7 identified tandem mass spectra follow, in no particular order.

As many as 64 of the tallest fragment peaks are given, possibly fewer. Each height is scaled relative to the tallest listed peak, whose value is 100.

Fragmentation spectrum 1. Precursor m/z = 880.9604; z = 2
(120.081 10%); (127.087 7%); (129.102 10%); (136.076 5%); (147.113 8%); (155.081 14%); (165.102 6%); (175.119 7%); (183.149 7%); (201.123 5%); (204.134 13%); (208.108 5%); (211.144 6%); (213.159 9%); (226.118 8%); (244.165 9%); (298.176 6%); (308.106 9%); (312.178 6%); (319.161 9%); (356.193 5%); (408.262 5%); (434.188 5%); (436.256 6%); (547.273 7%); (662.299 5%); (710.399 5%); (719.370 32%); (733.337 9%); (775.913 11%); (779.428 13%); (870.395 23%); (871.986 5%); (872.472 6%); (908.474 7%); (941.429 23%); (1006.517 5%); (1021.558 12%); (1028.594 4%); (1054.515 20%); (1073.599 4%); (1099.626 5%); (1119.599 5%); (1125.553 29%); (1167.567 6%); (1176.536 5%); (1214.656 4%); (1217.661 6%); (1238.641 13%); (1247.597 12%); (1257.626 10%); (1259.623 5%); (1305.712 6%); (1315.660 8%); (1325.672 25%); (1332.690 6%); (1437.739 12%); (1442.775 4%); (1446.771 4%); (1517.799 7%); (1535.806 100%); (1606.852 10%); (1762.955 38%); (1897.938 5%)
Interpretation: GPAPLSLALAHADIDDGK
Estimated probability: 99%
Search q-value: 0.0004
Fragment assignments:
(120.081 10%) unknown; (127.087 7%) a2; (129.102 10%) y1-18; (136.076 5%) unknown; (147.113 8%) y1; (155.081 14%) b2; (165.102 6%) unknown; (175.119 7%) unknown; (183.149 7%) int PL-28; (201.123 5%) int LS; (204.134 13%) y2; (208.108 5%) b3-18; (211.144 6%) int PL; (213.159 9%) unknown; (226.118 8%) b3; (244.165 9%) unknown; (298.176 6%) int PLS; (308.106 9%) unknown; (312.178 6%) unknown; (319.161 9%) y3; (356.193 5%) unknown; (408.262 5%) a5; (434.188 5%) y4; (436.256 6%) b5; (547.273 7%) y5; (662.299 5%) y6; (710.399 5%) unknown; (719.370 32%) unknown; (733.337 9%) y7; (775.913 11%) unknown; (779.428 13%) unknown; (870.395 23%) y8; (871.986 5%) unknown; (872.472 6%) unknown; (908.474 7%) unknown; (941.429 23%) y9; (1006.517 5%) unknown; (1021.558 12%) unknown; (1028.594 4%) b11; (1054.515 20%) y10; (1073.599 4%) unknown; (1099.626 5%) b12; (1119.599 5%) unknown; (1125.553 29%) y11; (1167.567 6%) unknown; (1176.536 5%) unknown; (1214.656 4%) b13; (1217.661 6%) unknown; (1238.641 13%) y12; (1247.597 12%) unknown; (1257.626 10%) unknown; (1259.623 5%) unknown; (1305.712 6%) unknown; (1315.660 8%) unknown; (1325.672 25%) y13; (1332.690 6%) unknown; (1437.739 12%) unknown; (1442.775 4%) b15; (1446.771 4%) unknown; (1517.799 7%) y15-18; (1535.806 100%) y15; (1606.852 10%) y16; (1762.955 38%) unknown; (1897.938 5%) unknown

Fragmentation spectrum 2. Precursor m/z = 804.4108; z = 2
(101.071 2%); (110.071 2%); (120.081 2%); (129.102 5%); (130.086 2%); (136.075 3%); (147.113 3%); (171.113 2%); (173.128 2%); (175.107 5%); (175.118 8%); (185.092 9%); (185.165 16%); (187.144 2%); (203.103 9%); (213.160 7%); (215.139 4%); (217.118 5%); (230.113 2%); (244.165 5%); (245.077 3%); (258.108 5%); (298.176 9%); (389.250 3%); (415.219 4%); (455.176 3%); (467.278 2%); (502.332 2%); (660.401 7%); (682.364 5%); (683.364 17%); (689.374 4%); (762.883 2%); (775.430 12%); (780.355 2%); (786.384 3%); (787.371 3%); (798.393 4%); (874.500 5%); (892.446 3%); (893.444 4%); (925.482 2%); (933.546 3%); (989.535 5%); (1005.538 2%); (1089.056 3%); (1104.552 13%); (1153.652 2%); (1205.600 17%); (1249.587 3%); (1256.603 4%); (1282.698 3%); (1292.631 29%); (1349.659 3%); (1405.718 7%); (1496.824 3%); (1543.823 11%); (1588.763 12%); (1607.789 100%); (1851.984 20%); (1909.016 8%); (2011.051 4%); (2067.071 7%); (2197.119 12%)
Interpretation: TTLSTDDVDSALTLR
Estimated probability: 99%
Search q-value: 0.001
Fragment assignments:
(101.071 2%) unknown; (110.071 2%) unknown; (120.081 2%) unknown; (129.102 5%) unknown; (130.086 2%) unknown; (136.075 3%) unknown; (147.113 3%) unknown; (171.113 2%) unknown; (173.128 2%) unknown; (175.107 5%) a2; (175.118 8%) y1; (185.092 9%) b2-18; (185.165 16%) unknown; (187.144 2%) unknown; (203.103 9%) b2; (213.160 7%) unknown; (215.139 4%) unknown; (217.118 5%) unknown; (230.113 2%) unknown; (244.165 5%) unknown; (245.077 3%) unknown; (258.108 5%) unknown; (298.176 9%) b3-18; (389.250 3%) y3; (415.219 4%) unknown; (455.176 3%) unknown; (467.278 2%) unknown; (502.332 2%) y4; (660.401 7%) y6; (682.364 5%) unknown; (683.364 17%) unknown; (689.374 4%) unknown; (762.883 2%) unknown; (775.430 12%) y7; (780.355 2%) unknown; (786.384 3%) unknown; (787.371 3%) unknown; (798.393 4%) unknown; (874.500 5%) y8; (892.446 3%) unknown; (893.444 4%) unknown; (925.482 2%) unknown; (933.546 3%) unknown; (989.535 5%) y9; (1005.538 2%) unknown; (1089.056 3%) unknown; (1104.552 13%) y10; (1153.652 2%) unknown; (1205.600 17%) y11; (1249.587 3%) unknown; (1256.603 4%) unknown; (1282.698 3%) unknown; (1292.631 29%) y12; (1349.659 3%) unknown; (1405.718 7%) y13; (1496.824 3%) unknown; (1543.823 11%) unknown; (1588.763 12%) unknown; (1607.789 100%) unknown; (1851.984 20%) unknown; (1909.016 8%) unknown; (2011.051 4%) unknown; (2067.071 7%) unknown; (2197.119 12%) unknown

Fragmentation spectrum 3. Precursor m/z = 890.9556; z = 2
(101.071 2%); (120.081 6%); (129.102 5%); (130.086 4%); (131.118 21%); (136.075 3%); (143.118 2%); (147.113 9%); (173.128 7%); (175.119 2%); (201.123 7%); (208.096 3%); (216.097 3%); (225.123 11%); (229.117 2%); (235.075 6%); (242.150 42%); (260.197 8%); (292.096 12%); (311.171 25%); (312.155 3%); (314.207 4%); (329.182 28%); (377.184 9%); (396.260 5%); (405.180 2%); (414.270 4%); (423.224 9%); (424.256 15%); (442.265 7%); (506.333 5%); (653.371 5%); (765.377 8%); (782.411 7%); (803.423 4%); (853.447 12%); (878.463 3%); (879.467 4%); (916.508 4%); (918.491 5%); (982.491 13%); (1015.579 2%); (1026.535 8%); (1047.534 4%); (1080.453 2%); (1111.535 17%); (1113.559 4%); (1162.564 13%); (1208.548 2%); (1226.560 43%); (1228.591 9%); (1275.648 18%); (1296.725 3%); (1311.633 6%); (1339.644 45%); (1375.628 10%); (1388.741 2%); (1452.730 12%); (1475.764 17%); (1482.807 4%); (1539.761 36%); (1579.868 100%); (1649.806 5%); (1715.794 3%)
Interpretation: LQSILDEEAEM[+15.9949]FVLK
Estimated probability: 99%
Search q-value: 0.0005
Fragment assignments:
(101.071 2%) imm. Q; (120.081 6%) imm. F; (129.102 5%) y1-18; (130.086 4%) y1-17; (131.118 21%) unknown; (136.075 3%) unknown; (143.118 2%) unknown; (147.113 9%) y1; (173.128 7%) int SI-28; (175.119 2%) unknown; (201.123 7%) int SI; (208.096 3%) unknown; (216.097 3%) int QS; (225.123 11%) b2-17; (229.117 2%) int LD; (235.075 6%) unknown; (242.150 42%) b2; (260.197 8%) y2; (292.096 12%) unknown; (311.171 25%) b3-18; (312.155 3%) b3-17; (314.207 4%) int SIL; (329.182 28%) b3; (377.184 9%) unknown; (396.260 5%) unknown; (405.180 2%) unknown; (414.270 4%) a4; (423.224 9%) unknown; (424.256 15%) b4-18; (442.265 7%) b4; (506.333 5%) y4; (653.371 5%) y5; (765.377 8%) y6-17; (782.411 7%) y6; (803.423 4%) unknown; (853.447 12%) y7; (878.463 3%) unknown; (879.467 4%) unknown; (916.508 4%) unknown; (918.491 5%) y8-64; (982.491 13%) y8; (1015.579 2%) unknown; (1026.535 8%) unknown; (1047.534 4%) y9-64; (1080.453 2%) unknown; (1111.535 17%) y9; (1113.559 4%) unknown; (1162.564 13%) y10-64; (1208.548 2%) y10-18; (1226.560 43%) y10; (1228.591 9%) unknown; (1275.648 18%) y11-64; (1296.725 3%) unknown; (1311.633 6%) unknown; (1339.644 45%) y11; (1375.628 10%) unknown; (1388.741 2%) unknown; (1452.730 12%) y12; (1475.764 17%) y13-64; (1482.807 4%) unknown; (1539.761 36%) y13; (1579.868 100%) unknown; (1649.806 5%) y14-18; (1715.794 3%) unknown

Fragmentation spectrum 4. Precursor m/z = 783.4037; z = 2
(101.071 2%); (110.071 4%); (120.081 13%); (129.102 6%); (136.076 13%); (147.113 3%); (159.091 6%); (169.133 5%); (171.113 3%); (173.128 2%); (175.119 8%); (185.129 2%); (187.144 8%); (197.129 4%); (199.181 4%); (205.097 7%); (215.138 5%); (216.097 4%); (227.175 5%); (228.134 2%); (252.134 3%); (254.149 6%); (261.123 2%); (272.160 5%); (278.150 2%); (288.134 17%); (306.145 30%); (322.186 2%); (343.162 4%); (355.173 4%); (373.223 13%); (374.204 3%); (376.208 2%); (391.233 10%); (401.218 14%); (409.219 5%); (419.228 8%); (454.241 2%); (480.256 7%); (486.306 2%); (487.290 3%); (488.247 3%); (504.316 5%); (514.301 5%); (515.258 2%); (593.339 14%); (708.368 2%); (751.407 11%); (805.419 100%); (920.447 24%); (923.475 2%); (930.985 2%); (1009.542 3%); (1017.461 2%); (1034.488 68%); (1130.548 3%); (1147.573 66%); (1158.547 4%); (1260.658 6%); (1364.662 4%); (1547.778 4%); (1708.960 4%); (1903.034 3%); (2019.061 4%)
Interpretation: FGTILNDPDLASFR
Estimated probability: 99%
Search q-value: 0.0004
Fragment assignments:
(101.071 2%) unknown; (110.071 4%) unknown; (120.081 13%) imm. F; (129.102 6%) unknown; (136.076 13%) unknown; (147.113 3%) unknown; (159.091 6%) unknown; (169.133 5%) unknown; (171.113 3%) unknown; (173.128 2%) unknown; (175.119 8%) y1; (185.129 2%) int LA; (187.144 8%) int TI-28; (197.129 4%) int TI-18; (199.181 4%) int IL-28; (205.097 7%) b2; (215.138 5%) int TI; (216.097 4%) unknown; (227.175 5%) int IL; (228.134 2%) int LN; (252.134 3%) unknown; (254.149 6%) int GTI-18; (261.123 2%) unknown; (272.160 5%) int GTI; (278.150 2%) a3; (288.134 17%) b3-18; (306.145 30%) b3; (322.186 2%) y2; (343.162 4%) int LND; (355.173 4%) unknown; (373.223 13%) unknown; (374.204 3%) unknown; (376.208 2%) unknown; (391.233 10%) a4; (401.218 14%) b4-18; (409.219 5%) y3; (419.228 8%) b4; (454.241 2%) unknown; (480.256 7%) y4; (486.306 2%) unknown; (487.290 3%) unknown; (488.247 3%) unknown; (504.316 5%) unknown; (514.301 5%) b5-18; (515.258 2%) unknown; (593.339 14%) y5; (708.368 2%) y6; (751.407 11%) unknown; (805.419 100%) y7; (920.447 24%) y8; (923.475 2%) unknown; (930.985 2%) unknown; (1009.542 3%) unknown; (1017.461 2%) y9-17; (1034.488 68%) y9; (1130.548 3%) y10-17; (1147.573 66%) y10; (1158.547 4%) unknown; (1260.658 6%) y11; (1364.662 4%) unknown; (1547.778 4%) unknown; (1708.960 4%) unknown; (1903.034 3%) unknown; (2019.061 4%) unknown

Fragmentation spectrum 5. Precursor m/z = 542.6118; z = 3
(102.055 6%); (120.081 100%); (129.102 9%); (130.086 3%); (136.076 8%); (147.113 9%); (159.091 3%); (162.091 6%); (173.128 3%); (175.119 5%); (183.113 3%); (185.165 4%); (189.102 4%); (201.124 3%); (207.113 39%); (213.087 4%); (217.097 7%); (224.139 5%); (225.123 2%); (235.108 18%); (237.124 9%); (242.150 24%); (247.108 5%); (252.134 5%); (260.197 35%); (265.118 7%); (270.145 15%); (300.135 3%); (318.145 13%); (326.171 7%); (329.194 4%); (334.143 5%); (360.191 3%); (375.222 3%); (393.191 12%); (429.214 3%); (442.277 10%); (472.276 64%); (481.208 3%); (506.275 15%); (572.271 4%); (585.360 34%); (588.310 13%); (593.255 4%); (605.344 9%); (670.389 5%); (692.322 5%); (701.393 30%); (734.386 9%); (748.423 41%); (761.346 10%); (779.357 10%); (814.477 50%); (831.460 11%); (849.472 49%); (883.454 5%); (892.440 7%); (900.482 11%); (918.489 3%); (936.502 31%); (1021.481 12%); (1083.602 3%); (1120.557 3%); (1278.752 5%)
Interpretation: KFDSDVSLEVIAM[+15.9949]R
Estimated probability: 99%
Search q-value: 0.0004
Fragment assignments:
(102.055 6%) imm. E; (120.081 100%) imm. F; (129.102 9%) unknown; (130.086 3%) unknown; (136.076 8%) unknown; (147.113 9%) unknown; (159.091 3%) unknown; (162.091 6%) unknown; (173.128 3%) unknown; (175.119 5%) y1; (183.113 3%) unknown; (185.165 4%) unknown; (189.102 4%) unknown; (201.124 3%) unknown; (207.113 39%) unknown; (213.087 4%) unknown; (217.097 7%) unknown; (224.139 5%) unknown; (225.123 2%) unknown; (235.108 18%) unknown; (237.124 9%) unknown; (242.150 24%) unknown; (247.108 5%) unknown; (252.134 5%) unknown; (260.197 35%) unknown; (265.118 7%) unknown; (270.145 15%) unknown; (300.135 3%) unknown; (318.145 13%) unknown; (326.171 7%) unknown; (329.194 4%) y3-64; (334.143 5%) unknown; (360.191 3%) unknown; (375.222 3%) unknown; (393.191 12%) y3; (429.214 3%) unknown; (442.277 10%) y4-64; (472.276 64%) unknown; (481.208 3%) unknown; (506.275 15%) y4; (572.271 4%) unknown; (585.360 34%) unknown; (588.310 13%) unknown; (593.255 4%) b5; (605.344 9%) y5; (670.389 5%) y6-64; (692.322 5%) b6; (701.393 30%) unknown; (734.386 9%) y6; (748.423 41%) unknown; (761.346 10%) b7-18; (779.357 10%) b7; (814.477 50%) unknown; (831.460 11%) unknown; (849.472 49%) unknown; (883.454 5%) unknown; (892.440 7%) b8; (900.482 11%) unknown; (918.489 3%) unknown; (936.502 31%) unknown; (1021.481 12%) b9; (1083.602 3%) unknown; (1120.557 3%) b10; (1278.752 5%) unknown

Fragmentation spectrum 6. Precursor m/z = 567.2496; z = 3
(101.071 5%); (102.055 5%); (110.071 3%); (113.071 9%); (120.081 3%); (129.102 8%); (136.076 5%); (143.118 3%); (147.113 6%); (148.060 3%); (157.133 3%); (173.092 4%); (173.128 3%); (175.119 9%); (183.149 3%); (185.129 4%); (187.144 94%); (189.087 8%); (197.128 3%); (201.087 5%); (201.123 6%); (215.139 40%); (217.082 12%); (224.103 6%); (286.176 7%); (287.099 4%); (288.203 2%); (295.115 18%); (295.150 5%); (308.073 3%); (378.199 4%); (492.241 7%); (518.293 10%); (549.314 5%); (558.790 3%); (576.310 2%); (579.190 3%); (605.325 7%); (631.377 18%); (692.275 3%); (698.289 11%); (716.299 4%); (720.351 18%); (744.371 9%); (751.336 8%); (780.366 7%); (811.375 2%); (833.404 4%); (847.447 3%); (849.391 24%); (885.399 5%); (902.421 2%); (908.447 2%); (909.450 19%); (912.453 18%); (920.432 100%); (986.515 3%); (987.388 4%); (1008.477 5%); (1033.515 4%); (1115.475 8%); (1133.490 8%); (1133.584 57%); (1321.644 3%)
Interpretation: M[+15.9949]C[+57.0215]AEAIVEGSEM[+15.9949]GKR
Estimated probability: 90%
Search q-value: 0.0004
Fragment assignments:
(101.071 5%) unknown; (102.055 5%) imm. E; (110.071 3%) unknown; (113.071 9%) unknown; (120.081 3%) unknown; (129.102 8%) unknown; (136.076 5%) unknown; (143.118 3%) unknown; (147.113 6%) unknown; (148.060 3%) unknown; (157.133 3%) unknown; (173.092 4%) unknown; (173.128 3%) unknown; (175.119 9%) y1; (183.149 3%) unknown; (185.129 4%) unknown; (187.144 94%) unknown; (189.087 8%) unknown; (197.128 3%) unknown; (201.087 5%) unknown; (201.123 6%) unknown; (215.139 40%) unknown; (217.082 12%) unknown; (224.103 6%) unknown; (286.176 7%) unknown; (287.099 4%) unknown; (288.203 2%) unknown; (295.115 18%) unknown; (295.150 5%) unknown; (308.073 3%) b2; (378.199 4%) unknown; (492.241 7%) unknown; (518.293 10%) unknown; (549.314 5%) unknown; (558.790 3%) unknown; (576.310 2%) unknown; (579.190 3%) b5; (605.325 7%) unknown; (631.377 18%) unknown; (692.275 3%) b6; (698.289 11%) unknown; (716.299 4%) unknown; (720.351 18%) unknown; (744.371 9%) unknown; (751.336 8%) unknown; (780.366 7%) y7; (811.375 2%) unknown; (833.404 4%) unknown; (847.447 3%) unknown; (849.391 24%) unknown; (885.399 5%) unknown; (902.421 2%) unknown; (908.447 2%) unknown; (909.450 19%) unknown; (912.453 18%) unknown; (920.432 100%) unknown; (986.515 3%) unknown; (987.388 4%) unknown; (1008.477 5%) y9; (1033.515 4%) unknown; (1115.475 8%) unknown; (1133.490 8%) unknown; (1133.584 57%) unknown; (1321.644 3%) y12

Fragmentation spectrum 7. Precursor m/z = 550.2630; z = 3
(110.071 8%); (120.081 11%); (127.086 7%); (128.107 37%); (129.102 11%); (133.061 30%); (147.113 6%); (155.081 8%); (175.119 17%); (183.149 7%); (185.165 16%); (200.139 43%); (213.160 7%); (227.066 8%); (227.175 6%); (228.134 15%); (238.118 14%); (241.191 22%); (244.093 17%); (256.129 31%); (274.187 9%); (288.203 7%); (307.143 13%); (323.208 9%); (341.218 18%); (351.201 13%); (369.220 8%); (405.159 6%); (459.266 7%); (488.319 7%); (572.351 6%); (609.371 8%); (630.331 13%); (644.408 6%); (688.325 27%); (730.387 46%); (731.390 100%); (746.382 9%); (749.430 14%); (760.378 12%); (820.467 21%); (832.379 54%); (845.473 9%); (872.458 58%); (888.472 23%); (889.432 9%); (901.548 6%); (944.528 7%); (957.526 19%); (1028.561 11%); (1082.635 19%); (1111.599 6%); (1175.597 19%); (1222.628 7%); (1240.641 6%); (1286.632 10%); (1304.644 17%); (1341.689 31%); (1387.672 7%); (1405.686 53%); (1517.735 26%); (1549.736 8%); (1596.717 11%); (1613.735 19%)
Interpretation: DQTEM[+15.9949]AHANFSIIR
Estimated probability: 99%
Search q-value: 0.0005
Fragment assignments:
(110.071 8%) imm. H; (120.081 11%) imm. F; (127.086 7%) unknown; (128.107 37%) unknown; (129.102 11%) unknown; (133.061 30%) unknown; (147.113 6%) unknown; (155.081 8%) unknown; (175.119 17%) y1; (183.149 7%) unknown; (185.165 16%) unknown; (200.139 43%) unknown; (213.160 7%) unknown; (227.066 8%) b2-17; (227.175 6%) unknown; (228.134 15%) unknown; (238.118 14%) unknown; (241.191 22%) unknown; (244.093 17%) b2; (256.129 31%) unknown; (274.187 9%) unknown; (288.203 7%) y2; (307.143 13%) unknown; (323.208 9%) unknown; (341.218 18%) unknown; (351.201 13%) unknown; (369.220 8%) unknown; (405.159 6%) unknown; (459.266 7%) unknown; (488.319 7%) y4; (572.351 6%) unknown; (609.371 8%) unknown; (630.331 13%) unknown; (644.408 6%) unknown; (688.325 27%) unknown; (730.387 46%) unknown; (731.390 100%) unknown; (746.382 9%) unknown; (749.430 14%) y6; (760.378 12%) unknown; (820.467 21%) y7; (832.379 54%) unknown; (845.473 9%) unknown; (872.458 58%) unknown; (888.472 23%) unknown; (889.432 9%) unknown; (901.548 6%) unknown; (944.528 7%) unknown; (957.526 19%) y8; (1028.561 11%) y9; (1082.635 19%) unknown; (1111.599 6%) y10-64; (1175.597 19%) y10; (1222.628 7%) unknown; (1240.641 6%) y11-64; (1286.632 10%) y11-18; (1304.644 17%) y11; (1341.689 31%) y12-64; (1387.672 7%) y12-18; (1405.686 53%) y12; (1517.735 26%) unknown; (1549.736 8%) unknown; (1596.717 11%) unknown; (1613.735 19%) unknown

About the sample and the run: Source organism: Nicotiana benthamiana. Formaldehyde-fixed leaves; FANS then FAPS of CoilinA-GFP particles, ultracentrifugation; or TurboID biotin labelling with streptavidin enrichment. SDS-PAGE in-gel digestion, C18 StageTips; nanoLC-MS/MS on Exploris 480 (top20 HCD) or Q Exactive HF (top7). Proteins were proteolysed with trypsin. Peaks come from MaxQuant's processed lists, in which most multiply charged fragments are given as 1+.